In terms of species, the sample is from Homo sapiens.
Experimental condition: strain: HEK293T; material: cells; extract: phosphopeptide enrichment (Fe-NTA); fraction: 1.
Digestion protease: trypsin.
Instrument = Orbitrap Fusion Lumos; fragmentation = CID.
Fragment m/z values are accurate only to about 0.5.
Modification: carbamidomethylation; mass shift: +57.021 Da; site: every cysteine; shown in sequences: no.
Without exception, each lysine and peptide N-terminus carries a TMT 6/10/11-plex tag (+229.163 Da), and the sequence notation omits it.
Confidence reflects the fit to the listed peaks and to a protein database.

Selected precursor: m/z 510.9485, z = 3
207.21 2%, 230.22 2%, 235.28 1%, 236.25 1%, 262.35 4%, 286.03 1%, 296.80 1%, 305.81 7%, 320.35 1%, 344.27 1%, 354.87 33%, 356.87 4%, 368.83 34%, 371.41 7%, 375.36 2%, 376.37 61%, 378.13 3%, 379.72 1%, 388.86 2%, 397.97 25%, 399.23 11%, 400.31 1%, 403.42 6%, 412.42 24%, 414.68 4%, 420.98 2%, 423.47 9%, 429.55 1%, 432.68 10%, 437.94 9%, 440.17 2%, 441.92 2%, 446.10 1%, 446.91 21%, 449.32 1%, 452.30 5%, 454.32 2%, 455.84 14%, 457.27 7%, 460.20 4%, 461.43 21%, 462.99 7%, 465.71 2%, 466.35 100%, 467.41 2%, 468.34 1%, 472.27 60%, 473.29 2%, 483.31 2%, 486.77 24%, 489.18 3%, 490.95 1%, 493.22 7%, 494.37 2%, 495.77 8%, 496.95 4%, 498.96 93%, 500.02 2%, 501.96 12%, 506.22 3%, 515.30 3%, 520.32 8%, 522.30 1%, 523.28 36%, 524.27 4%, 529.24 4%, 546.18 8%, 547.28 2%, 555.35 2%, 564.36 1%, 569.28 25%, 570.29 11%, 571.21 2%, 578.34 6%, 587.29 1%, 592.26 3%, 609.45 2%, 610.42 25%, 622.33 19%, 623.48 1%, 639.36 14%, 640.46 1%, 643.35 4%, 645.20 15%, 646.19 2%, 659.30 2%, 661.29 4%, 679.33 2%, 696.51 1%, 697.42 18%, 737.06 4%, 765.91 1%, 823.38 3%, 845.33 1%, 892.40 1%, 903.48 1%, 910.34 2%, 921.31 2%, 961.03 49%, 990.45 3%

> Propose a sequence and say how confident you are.
#1 NLLS[+79.9663]PSSFK | high, 99%

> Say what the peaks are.
376.37 → y1
472.27 → y6-H2O^2+
523.28 → y2
368.83 → b5-H3PO4^2+
397.97 → y5^2+
610.42 → y3
569.28 → b8-H2O^2+
412.42 → b6-H3PO4^2+
461.43 → b6^2+
697.42 → y4
455.84 → b7-H3PO4^2+
639.36 → b4-H3PO4
457.27 → b2
578.34 → b8^2+
524.27 → y2 isotope
823.38 → b6-H3PO4
921.31 → b6
640.46 → b4-H3PO4 isotope

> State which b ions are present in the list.
b2, b6 and b8.

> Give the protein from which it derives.
Zinc finger homeobox protein 4 (ZFHX4, Q86UP3), residues 2721 to 2729.